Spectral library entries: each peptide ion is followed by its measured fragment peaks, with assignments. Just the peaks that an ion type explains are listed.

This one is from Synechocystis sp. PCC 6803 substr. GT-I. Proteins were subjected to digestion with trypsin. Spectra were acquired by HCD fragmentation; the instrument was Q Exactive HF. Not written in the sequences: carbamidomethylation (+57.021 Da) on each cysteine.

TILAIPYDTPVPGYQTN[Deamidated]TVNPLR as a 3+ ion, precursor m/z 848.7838
1556.807[1927] (y14)
1360.687[10000] (y12)
1343.671[1152] (y12-NH3)
1342.683[1038] (y12-H2O)
1263.638[1450] (y11)
1206.607[637] (y10)
1043.549[2588] (y9)
1017.000[1099] (y18++)
1007.993[831] (y18-H2O++)
988.536[539] (b9)
970.526[670] (b9-H2O)
915.490[5278] (y8)
814.442[4031] (y7)
699.415[4983] (y6)
680.847[9917] (y12++)
673.319[4607] (internal-PYDTPV)
672.338[1093] (y12-NH3++)
671.842[978] (y12-H2O++)
662.279[649] (internal-PGYQTN[Deamidated])
598.368[1022] (y5)
574.251[1185] (internal-PYDTP)
512.345[1976] (b5)
499.300[1444] (y4)
494.334[1230] (b5-H2O)
484.349[881] (a5)
477.198[3333] (internal-PYDT)
446.203[1736] (internal-PGYQ)
399.260[7632] (b4)
385.256[1499] (y3)
381.250[2678] (b4-H2O)
376.150[2314] (internal-PYD)
371.265[711] (a4)
328.223[3809] (b3)
318.145[1050] (internal-PGY)
310.212[555] (b3-H2O)
298.212[610] (internal-ILA)
261.124[795] (internal-PY)
233.128[870] (internal-PY-CO)
215.139[3442] (b2)
201.124[776] (internal-TV)
197.129[508] (b2-H2O)
187.144[2864] (a2)
175.119[1022] (y1)
Estimated confidence: near certain

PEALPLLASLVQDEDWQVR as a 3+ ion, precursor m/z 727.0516
1374.668[989] (y11)
1174.549[5595] (y9)
1075.480[10000] (y8)
1058.459[3775] (y8-NH3)
1057.468[2011] (y8-H2O)
947.422[7758] (y7)
892.514[2283] (b9)
874.503[4190] (b9-H2O)
832.395[3549] (y6)
805.482[1389] (b8)
734.445[2792] (b7)
703.353[2212] (y5)
621.360[7399] (b6)
595.379[953] (internal-PLLASL)
588.325[4444] (y4)
529.239[1521] (y8-H2O++)
411.224[2913] (b4)
402.246[1659] (y3)
395.266[1644] (internal-ALPL)
383.229[985] (a4)
324.228[1015] (internal-LPL)
298.140[2420] (b3)
274.187[1328] (y2)
228.134[967] (internal-VQ)
227.103[918] (b2)
213.160[928] (internal-LV)
211.144[1127] (internal-LP)
201.123[911] (internal-SL)
183.149[850] (internal-LP-CO)
175.119[2658] (y1)
159.092[959] (imm. W)
Estimated confidence: near certain

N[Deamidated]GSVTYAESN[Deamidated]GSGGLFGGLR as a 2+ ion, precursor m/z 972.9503
1586.745[5962] (y16)
1485.698[5557] (y15)
1322.634[10000] (y14)
1304.629[980] (y14-H2O)
1251.598[7280] (y13)
1233.588[839] (y13-H2O)
1122.555[7910] (y12)
1035.523[2864] (y11)
920.495[5713] (y10)
863.474[1252] (y9)
776.442[2161] (y8)
719.422[782] (y7)
694.305[802] (b7)
676.293[882] (b7-H2O)
623.267[619] (b6)
605.257[2260] (b6-H2O)
549.314[1914] (y5)
460.205[1278] (b5)
442.194[2264] (b5-H2O)
432.209[632] (a5)
402.246[2164] (y4)
359.156[677] (b4)
341.146[2095] (b4-H2O)
336.155[623] (internal-TYA)
331.161[973] (a4)
265.119[844] (internal-TY)
260.088[2416] (b3)
242.077[2854] (b3-H2O)
237.123[857] (internal-TY-CO)
228.134[931] (internal-GGL)
175.119[1426] (y1)
136.076[769] (imm. Y)
Estimated confidence: near certain